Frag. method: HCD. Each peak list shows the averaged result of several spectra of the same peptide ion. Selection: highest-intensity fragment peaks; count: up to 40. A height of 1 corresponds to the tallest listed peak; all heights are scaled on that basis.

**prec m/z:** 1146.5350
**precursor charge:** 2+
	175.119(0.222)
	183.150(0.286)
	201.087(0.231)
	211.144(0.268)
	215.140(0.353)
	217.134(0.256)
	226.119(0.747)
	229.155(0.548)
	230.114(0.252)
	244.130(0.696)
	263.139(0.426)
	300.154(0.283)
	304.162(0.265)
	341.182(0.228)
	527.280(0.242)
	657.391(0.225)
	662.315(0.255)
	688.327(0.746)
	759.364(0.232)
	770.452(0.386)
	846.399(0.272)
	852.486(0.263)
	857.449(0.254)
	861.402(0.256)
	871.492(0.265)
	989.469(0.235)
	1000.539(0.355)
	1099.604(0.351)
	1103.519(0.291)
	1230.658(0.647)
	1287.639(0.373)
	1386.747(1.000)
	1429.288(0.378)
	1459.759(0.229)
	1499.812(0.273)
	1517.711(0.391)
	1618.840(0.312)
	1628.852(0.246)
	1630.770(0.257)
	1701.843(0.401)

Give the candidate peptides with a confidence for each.
1. DALYQAIDDALEQSAPATDER	firm, 99%

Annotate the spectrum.
mz,ion
175.119,y1
300.154,b3
304.162,y2
341.182,internal-APAT
662.315,b6
688.327,y6
759.364,y7
846.399,y8
1103.519,y10
1287.639,y12
1517.711,y14
1630.770,y15
1701.843,b16

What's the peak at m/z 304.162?
The ion at m/z 304.162 is y2, corresponding to the last 2 residues (ER), charge 1+.

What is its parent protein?
Transcriptional regulatory protein GlrR (glrR, P0AFU4), residues 111 to 131.

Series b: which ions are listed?
b3, b6 and b16.

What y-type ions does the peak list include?
y1, y2, y6, y7, y8, y10, y12, y14 and y15.